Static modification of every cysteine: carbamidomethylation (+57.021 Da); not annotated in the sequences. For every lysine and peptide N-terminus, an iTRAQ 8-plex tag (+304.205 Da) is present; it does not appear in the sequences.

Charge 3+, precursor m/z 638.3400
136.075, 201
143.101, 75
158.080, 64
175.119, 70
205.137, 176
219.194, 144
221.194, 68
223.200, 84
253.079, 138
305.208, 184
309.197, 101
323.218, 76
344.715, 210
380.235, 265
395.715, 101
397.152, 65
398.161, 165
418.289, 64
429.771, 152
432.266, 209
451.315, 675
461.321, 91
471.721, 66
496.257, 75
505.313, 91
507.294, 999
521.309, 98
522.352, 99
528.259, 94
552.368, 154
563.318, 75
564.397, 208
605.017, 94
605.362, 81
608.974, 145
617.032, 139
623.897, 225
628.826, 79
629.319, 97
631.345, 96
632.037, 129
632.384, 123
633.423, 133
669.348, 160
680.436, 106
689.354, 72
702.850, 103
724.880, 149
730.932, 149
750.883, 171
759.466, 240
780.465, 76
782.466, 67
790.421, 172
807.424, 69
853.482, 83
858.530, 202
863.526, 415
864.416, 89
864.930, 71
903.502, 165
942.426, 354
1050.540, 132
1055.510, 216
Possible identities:
1) AIQAAVIGETDDLHR (very likely, 90%)
Molecular formula: C75[13C]7H137N24[15N]O27; Calculated monoisotopic mass: 1912.0321 Da; Mass error: -17.7 ppm; Matched intensity: 12%; Backbone bonds with an ion: 4 of 14; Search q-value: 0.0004; Protein: PH domain-containing protein (PHATRDRAFT_49014, B7G974); Residues: 490-504; Protein's organism: Phaeodactylum tricornutum; Observed mass: 1911.998 Da; Stretches of unproven order: A1-A5, G8-H14
Fragment assignments: y1 (175.119), y8^2 (471.721), y9^2 (528.259), b5 (759.466), b6 (858.530), y8 (942.426), y9 (1055.510)

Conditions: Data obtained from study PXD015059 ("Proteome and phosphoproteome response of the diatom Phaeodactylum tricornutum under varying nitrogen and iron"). The sample was taken from Phaeodactylum tricornutum. Recorded for this sample: material: cells. For digestion, trypsin was used. Instrument of acquisition: LTQ Orbitrap Velos.